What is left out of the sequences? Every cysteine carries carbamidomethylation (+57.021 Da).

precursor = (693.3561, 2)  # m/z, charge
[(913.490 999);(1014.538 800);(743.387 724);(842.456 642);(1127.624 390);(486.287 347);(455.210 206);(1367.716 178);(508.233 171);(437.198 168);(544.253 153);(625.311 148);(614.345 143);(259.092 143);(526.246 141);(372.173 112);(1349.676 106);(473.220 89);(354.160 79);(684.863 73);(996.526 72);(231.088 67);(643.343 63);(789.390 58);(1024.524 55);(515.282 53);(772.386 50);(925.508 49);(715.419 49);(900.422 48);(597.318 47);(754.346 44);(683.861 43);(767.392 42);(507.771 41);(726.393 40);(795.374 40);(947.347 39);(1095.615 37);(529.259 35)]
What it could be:
* EELTAVEQPEIK (99%)
Mods: none
Chemical formula: C60H100N14O23
Monoisotopic mass: 1384.7086 Da
Error: -7.9 ppm
Cleavages seen: 7 of 11
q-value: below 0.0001
Taxon: Periconia digitata
Observed mass: 1384.698 Da
Stretches of unproven order: P9-K12
Explained peaks: b2+ 259.09, b3-H2O+ 354.16, b3+ 372.17, b4-H2O+ 455.21, b4+ 473.22, y4+ 486.29, y9++ 507.77, b5-H2O+ 526.25, b5+ 544.25, y5-NH3+ 597.32, y5+ 614.35, b6-H2O+ 625.31, y6+ 743.39, y7+ 842.46, b8+ 900.42, y8+ 913.49, y9-H2O+ 996.53, y9+ 1014.54, y10+ 1127.62

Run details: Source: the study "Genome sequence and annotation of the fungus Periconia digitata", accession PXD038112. Organism: Periconia digitata. Protease for the digest: trypsin. Instrument = timsTOF Pro.